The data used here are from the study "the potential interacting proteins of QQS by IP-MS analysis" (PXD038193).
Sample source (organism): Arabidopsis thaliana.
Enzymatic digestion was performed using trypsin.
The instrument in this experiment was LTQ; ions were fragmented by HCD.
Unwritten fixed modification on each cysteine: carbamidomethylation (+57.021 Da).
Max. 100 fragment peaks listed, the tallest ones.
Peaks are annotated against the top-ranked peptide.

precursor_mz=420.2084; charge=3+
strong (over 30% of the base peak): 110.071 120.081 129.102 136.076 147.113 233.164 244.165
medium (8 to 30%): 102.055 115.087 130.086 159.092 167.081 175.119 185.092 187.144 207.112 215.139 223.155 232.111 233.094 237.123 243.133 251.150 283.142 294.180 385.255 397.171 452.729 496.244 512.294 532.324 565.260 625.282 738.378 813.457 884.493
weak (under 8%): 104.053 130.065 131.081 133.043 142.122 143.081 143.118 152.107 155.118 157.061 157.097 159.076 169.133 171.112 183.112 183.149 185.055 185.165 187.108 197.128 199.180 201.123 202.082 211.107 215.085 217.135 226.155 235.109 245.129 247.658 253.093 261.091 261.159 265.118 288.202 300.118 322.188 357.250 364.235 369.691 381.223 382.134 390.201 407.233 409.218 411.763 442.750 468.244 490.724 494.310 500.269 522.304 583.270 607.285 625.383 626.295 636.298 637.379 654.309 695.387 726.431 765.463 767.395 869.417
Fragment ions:
| m/z | ion |
|---|---|
| 147.113 | y(1) +K |
| 244.165 | y(2) +P |
| 381.223 | y(3) +H |
| 496.244 | y(4) +D |
| 738.378 | y(6) +LE |
| 369.691 | y(6)^2 |
| 869.417 | y(7) +M |
| 261.159 | b(2) +FI |
| 390.201 | b(3) +E |
| 129.102 | y(1)-H2O |
| 130.086 | y(1)-NH3 |
| 226.155 | y(2)-H2O |
| 607.285 | y(5)-H2O |
| 490.724 | y(8)-H2O^2 |
| 233.164 | a(2) |
| 382.134 | EDH internal |
| 102.055 | imm(E) |
| 104.053 | imm(M) |
| 110.071 | imm(H) |
| 120.081 | imm(F) |
Top candidate: FIEMLEDHPK, probability 99%
Elemental formula: C57H87N13O17S; Calculated mass: 1257.6064 Da; Error: -2.4 ppm; Intensity explained: 37%; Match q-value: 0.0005; Order taken from the database: F1-I2, L5-E6